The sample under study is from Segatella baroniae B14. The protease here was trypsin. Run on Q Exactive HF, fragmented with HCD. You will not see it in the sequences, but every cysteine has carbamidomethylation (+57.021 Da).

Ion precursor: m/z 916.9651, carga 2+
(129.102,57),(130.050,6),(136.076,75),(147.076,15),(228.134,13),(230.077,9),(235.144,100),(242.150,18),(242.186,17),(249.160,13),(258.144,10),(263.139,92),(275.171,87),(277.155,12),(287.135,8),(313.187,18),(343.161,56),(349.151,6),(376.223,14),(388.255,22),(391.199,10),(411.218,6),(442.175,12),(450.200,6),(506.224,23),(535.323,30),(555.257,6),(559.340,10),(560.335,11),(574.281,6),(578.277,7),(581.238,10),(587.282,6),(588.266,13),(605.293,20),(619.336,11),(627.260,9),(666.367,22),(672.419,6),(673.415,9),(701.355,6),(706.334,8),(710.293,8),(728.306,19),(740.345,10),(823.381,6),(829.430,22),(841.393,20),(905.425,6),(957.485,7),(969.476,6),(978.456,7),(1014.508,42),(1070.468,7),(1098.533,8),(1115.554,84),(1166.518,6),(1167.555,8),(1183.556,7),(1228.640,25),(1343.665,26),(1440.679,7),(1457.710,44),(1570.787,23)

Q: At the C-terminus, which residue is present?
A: Residue: glutamine (Q).

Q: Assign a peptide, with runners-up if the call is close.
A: VYLNDITGQYMFIKQ (firm)

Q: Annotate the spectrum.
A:
mz,ion
130.05,y1-NH3
136.08,imm(Y)
147.08,y1
228.13,int LN
230.08,int ND
235.14,a2
242.19,int IK
249.16,int YL-CO
258.14,y2-NH3
263.14,b2
275.17,y2
277.16,int YL
287.14,int TGQ
343.16,int LND
349.15,int GQY
376.22,b3
388.26,y3
391.20,int YLN
450.20,int TGQY
506.22,int YLND
535.32,y4
587.28,b5-H2O
588.27,b5-NH3
605.29,b5
666.37,y5
701.36,b6-NH3
829.43,y6
957.49,y7
1014.51,y8
1098.53,y9-NH3
1115.55,y9
1228.64,y10
1343.67,y11
1440.68,y12-NH3
1457.71,y12
1570.79,y13

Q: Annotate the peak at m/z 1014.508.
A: The ion at m/z 1014.508 is y8, corresponding to the last 8 residues (GQYMFIKQ), charge 1+.

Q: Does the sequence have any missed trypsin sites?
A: Yes; the enzyme missed 1, after K14.

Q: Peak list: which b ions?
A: b2, b3 and b5.

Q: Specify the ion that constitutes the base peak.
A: The m/z 235.144 peak is a2, meaning the first 2 residues (VY), charge 1+, minus CO.